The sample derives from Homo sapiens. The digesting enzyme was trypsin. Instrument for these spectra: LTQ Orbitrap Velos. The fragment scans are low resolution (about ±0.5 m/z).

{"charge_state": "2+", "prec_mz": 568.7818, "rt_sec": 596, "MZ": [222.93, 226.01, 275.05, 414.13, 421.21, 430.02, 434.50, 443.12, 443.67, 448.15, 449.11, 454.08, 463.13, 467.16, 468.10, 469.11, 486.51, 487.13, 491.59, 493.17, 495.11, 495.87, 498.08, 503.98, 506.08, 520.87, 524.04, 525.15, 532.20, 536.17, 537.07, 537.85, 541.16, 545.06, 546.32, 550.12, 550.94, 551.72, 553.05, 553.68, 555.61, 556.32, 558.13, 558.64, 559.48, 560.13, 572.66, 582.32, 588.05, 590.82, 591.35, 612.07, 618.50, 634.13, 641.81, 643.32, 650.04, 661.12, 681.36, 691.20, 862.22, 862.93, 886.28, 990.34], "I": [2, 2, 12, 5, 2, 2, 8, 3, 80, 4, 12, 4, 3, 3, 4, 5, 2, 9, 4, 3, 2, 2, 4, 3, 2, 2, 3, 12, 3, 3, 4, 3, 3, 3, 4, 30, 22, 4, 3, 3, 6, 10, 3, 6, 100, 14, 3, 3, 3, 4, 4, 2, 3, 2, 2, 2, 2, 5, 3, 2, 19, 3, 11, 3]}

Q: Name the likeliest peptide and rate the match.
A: YSPQSSPDKK
Match confidence: probable, 90%

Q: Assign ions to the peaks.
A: 222.93: a2, 275.05: y2, 443.67: y8 2+, 448.15: a4, 469.11: y4-H2O, 487.13: y4, 545.06: b5-H2O, 559.48: parent-H2O 2+, 661.12: y6, 862.22: b8, 886.28: y8, 990.34: b9

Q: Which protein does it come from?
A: Apolipoprotein B-100 (APOB, P04114), residues 4026 to 4035.

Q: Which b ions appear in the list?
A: b8 and b9.

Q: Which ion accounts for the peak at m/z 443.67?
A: For m/z 443.67, the assignment is y8 2+: the last 8 residues (PQSSPDKK), charge 2+.